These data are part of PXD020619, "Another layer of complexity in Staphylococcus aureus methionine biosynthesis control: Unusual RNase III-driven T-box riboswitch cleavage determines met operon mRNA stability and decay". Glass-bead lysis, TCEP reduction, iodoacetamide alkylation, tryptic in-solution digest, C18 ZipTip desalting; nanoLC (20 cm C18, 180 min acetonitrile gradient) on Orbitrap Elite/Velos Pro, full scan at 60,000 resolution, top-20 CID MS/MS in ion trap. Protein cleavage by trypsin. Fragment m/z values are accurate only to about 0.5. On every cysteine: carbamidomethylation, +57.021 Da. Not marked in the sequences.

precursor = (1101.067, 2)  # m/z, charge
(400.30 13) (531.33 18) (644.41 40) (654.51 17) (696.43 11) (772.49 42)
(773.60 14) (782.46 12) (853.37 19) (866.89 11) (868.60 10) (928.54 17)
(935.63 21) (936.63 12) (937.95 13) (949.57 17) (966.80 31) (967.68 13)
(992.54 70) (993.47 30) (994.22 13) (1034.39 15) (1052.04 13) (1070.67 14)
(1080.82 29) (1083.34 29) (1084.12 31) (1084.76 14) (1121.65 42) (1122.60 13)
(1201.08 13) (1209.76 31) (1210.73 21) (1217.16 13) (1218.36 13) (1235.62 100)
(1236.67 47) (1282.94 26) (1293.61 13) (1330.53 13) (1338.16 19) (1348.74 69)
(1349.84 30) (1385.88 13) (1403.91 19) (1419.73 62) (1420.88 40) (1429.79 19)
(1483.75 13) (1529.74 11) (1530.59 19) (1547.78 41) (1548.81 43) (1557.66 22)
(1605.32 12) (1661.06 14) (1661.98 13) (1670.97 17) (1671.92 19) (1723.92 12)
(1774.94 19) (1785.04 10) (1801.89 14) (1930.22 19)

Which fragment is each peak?
1235.62: y10
992.54: y8
1348.74: y11
1419.73: y12
1236.67: y10 isotope
1548.81: y13 isotope
772.49: y6
1121.65: y9
1547.78: y13
644.41: y5
1420.88: y12 isotope
966.80: b9
1209.76: b11
1349.84: y11 isotope
993.47: y8 isotope
1080.82: b10
1210.73: b11 isotope
935.63: y7
1671.92: b15 isotope
1429.79: b13
1774.94: y15
531.33: y4
654.51: b6
1670.97: b15
949.57: b9-NH3
928.54: y16-H2O²⁺
1801.89: b16
773.60: y6 isotope
967.68: b9 isotope
400.30: y3
1122.60: y9 isotope
936.63: y7 isotope
782.46: b7
1785.04: b16-NH3

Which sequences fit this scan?
VVEVNIQALNEGYQLMQSR[Label:13C(6)15N(4)], 0.99

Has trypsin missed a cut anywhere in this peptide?
No missed sites.